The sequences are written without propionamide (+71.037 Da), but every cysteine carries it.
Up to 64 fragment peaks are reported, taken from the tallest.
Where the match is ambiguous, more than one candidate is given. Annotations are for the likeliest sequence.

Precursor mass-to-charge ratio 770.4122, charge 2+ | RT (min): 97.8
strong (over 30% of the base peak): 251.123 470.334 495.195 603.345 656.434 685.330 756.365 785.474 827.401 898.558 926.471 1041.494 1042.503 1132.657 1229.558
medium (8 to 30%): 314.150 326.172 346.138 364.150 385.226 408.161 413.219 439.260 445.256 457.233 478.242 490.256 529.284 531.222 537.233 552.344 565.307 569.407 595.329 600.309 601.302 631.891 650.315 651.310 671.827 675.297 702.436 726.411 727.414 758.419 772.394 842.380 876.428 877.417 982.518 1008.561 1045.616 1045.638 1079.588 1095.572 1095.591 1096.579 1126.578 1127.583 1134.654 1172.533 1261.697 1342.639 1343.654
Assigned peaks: 470.334 -> y4, 569.407 -> y5, 656.434 -> y6, 785.474 -> y7, 898.558 -> y8, 1045.638 -> y9, 1132.657 -> y10, 1261.697 -> y11, 408.161 -> b3, 495.195 -> b4, 251.123 -> a2, 346.138 -> internal-FES-H2O, 364.150 -> internal-FES
Shortlist:
1. MFESFIESVPLLK (99%)
Modifications: none
Molecular formula: C73H114N14O20S
Theoretical neutral mass: 1538.8055 Da
Mass error: +2.9 ppm
Explained intensity: 34%
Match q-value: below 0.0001
From protein: cAMP-dependent protein kinase type II-alpha regulatory subunit (PRKAR2A, P13861)
Protein positions: 251-263
Species: Homo sapiens
Neutral mass: 1538.810 Da
Order not fixed by the main ion series: M1-F2, P10-K13
Likely also present: VVIGMDVAASEFFR, 2+, precursor 770.89. Ions: 685.330 -> y5, 756.365 -> y6, 827.401 -> y7, 926.471 -> y8, 1041.494 -> y9, 1172.533 -> y10, 1229.558 -> y11, 1342.639 -> y12

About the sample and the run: The biological material was derived from Homo sapiens. Sample details: material: cerebral cortex; clinical group: chronic traumatic encephalopathy; extract: sarkosyl-insoluble fraction. Enzyme used for proteolysis: trypsin. The experiment used timsTOF Pro as its mass spectrometer.